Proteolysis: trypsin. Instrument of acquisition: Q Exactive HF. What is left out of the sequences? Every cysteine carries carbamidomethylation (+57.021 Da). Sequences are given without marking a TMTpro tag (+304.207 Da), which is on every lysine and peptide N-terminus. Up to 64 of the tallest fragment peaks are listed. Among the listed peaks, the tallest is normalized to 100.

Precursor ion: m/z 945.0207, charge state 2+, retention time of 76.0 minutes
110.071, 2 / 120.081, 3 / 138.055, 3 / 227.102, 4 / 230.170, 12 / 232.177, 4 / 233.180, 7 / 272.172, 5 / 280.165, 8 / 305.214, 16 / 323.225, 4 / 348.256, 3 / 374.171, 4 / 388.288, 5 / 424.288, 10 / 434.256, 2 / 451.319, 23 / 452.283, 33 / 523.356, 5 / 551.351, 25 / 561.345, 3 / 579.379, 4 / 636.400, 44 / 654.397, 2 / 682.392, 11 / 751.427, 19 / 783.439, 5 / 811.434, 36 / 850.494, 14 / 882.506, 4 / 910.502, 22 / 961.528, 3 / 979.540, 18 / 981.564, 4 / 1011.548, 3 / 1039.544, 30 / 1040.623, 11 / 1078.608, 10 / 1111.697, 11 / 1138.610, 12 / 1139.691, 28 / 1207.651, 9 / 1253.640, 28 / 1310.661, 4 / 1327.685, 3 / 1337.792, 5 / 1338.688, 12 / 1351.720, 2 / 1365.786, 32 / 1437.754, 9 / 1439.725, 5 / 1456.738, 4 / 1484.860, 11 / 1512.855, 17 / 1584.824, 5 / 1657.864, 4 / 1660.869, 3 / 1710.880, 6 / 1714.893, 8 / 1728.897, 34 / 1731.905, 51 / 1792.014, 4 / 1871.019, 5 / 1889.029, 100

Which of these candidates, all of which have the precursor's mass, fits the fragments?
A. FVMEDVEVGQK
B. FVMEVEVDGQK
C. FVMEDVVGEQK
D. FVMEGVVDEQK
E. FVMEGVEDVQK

(B)
Matched fragment ions of the b and y series: 13 for A, 19 for B, 11 for C, 11 for D and 11 for E.

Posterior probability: 99%
Peaks accounted for: y1 451.319, y2 579.379, y3 636.400, y4 751.427, y5 850.494, y6 979.540, y7 1078.608, y8 1207.651, y9 1338.688, y10 1437.754, b1 452.283, b2 551.351, b3 682.392, b4 811.434, b5 910.502, b6 1039.544, b7 1138.610, b8 1253.640, b9 1310.661, y6-H2O 961.528, a1 424.288, a2 523.356, a3 654.397, a4 783.439, a5 882.506, a6 1011.548, p 1889.029, imm F 120.081, whole tag 305.214